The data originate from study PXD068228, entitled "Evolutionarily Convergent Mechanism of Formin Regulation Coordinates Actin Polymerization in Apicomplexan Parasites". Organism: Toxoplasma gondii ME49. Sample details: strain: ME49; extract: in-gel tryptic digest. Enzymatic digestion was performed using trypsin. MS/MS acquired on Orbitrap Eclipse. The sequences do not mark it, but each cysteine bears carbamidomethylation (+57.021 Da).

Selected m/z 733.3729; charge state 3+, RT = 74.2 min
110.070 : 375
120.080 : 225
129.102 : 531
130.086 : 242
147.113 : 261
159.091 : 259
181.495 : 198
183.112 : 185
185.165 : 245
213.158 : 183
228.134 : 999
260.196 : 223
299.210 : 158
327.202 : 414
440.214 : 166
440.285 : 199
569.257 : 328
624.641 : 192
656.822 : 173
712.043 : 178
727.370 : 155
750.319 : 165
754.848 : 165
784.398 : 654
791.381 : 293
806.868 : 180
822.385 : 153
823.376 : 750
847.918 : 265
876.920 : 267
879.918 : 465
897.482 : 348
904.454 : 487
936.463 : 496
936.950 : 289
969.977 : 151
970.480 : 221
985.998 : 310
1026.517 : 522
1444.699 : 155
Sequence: GAVVLLHDQGTHTM[Oxidation]FEWLK, 0.99
PTMs: oxidation on M14; Chemical formula: C100H152N26O28S; Precursor mass error: -1.0 ppm; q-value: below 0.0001; Taxon: Toxoplasma gondii; Observed mass: 2197.097 Da; Residues the ladder does not order: G1-V3, D8-H12, T13-E16
Fragment annotation:
110.07,imm. H
120.08,imm. F
129.10,y_1-H2O
130.09,y_1-NH3
147.11,y_1
159.09,imm. W
185.17,int VL-CO
213.16,int VL
228.13,b_3
260.20,y_2
299.21,a_4
327.20,b_4
440.29,b_5
712.04,prec-CH4SO(3+)
727.37,prec-H2O(3+)
754.85,y_12(2+)
791.38,y_13-CH4SO(2+)
823.38,y_13(2+)
847.92,y_14-CH4SO(2+)
876.92,b_16(2+)
879.92,y_14(2+)
936.46,y_15(2+)
969.98,b_17(2+)
970.48,y_7
986.00,y_16(2+)
1026.52,b_18(2+)